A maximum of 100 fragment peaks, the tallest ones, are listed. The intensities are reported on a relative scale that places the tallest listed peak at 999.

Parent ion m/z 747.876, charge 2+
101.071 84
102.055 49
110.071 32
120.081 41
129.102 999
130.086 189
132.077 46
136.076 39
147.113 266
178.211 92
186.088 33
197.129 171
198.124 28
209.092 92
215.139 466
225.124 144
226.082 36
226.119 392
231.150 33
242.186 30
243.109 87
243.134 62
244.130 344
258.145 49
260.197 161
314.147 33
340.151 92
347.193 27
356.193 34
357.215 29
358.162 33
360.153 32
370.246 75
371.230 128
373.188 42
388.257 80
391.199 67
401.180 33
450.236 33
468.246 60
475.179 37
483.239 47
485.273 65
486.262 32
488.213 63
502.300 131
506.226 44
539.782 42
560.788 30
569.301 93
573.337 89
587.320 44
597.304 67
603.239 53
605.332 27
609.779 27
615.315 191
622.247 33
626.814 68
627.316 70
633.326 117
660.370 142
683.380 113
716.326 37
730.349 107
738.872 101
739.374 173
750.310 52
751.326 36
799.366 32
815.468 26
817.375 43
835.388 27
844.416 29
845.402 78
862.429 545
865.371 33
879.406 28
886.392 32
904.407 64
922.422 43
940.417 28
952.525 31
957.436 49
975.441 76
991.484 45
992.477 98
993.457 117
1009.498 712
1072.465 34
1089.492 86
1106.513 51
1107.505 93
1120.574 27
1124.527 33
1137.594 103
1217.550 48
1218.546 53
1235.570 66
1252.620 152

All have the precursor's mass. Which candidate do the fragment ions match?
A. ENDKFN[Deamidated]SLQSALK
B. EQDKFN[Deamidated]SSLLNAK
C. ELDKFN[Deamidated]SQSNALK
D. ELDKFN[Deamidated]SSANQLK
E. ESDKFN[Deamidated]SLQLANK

(D)
b and y ions matched: 4 for A, 2 for B, 16 for C, 20 for D and 4 for E.

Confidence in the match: 99%
Identified fragments: 147.11 -> y1 +K, 260.20 -> y2 +L, 388.26 -> y3 +Q, 502.30 -> y4 +N, 573.34 -> y5 +A, 660.37 -> y6 +S, 862.43 -> y8 +N[Deamidated]S, 1009.50 -> y9 +F, 1137.59 -> y10 +K, 569.30 -> y10++, 1252.62 -> y11 +D, 626.81 -> y11++, 243.13 -> b2 +EL, 358.16 -> b3 +D, 486.26 -> b4 +K, 633.33 -> b5 +F, 835.39 -> b7 +N[Deamidated]S, 922.42 -> b8 +S, 993.46 -> b9 +A, 1107.51 -> b10 +N, 129.10 -> y1-H2O, 130.09 -> y1-NH3, 242.19 -> y2-H2O, 370.25 -> y3-H2O, 371.23 -> y3-NH3, 485.27 -> y4-NH3, 844.42 -> y8-H2O, 845.40 -> y8-NH3, 991.48 -> y9-H2O, 992.48 -> y9-NH3, 1120.57 -> y10-NH3, 560.79 -> y10-NH3++, 225.12 -> b2-H2O, 340.15 -> b3-H2O, 468.25 -> b4-H2O, 615.32 -> b5-H2O, 730.35 -> b6-H2O, 817.38 -> b7-H2O, 904.41 -> b8-H2O, 975.44 -> b9-H2O, 1089.49 -> b10-H2O, 1217.55 -> b11-H2O, 102.06 -> a1, 215.14 -> a2, 605.33 -> a5, 738.87 -> parent-H2O++, 186.09 -> int. AN, 243.11 -> int. NQ, 244.13 -> int. DK, 314.15 -> int. ANQ, 356.19 -> int. NQL, 357.22 -> int. LDK, 360.15 -> int. SSAN, 391.20 -> int. DKF, 401.18 -> int. SANQ, 506.23 -> int. DKFN[Deamidated], 101.07 -> Q immonium, 120.08 -> F immonium, 627.32 -> y11++ isotope, 739.37 -> parent-H2O++ isotope, 1218.55 -> b11-H2O isotope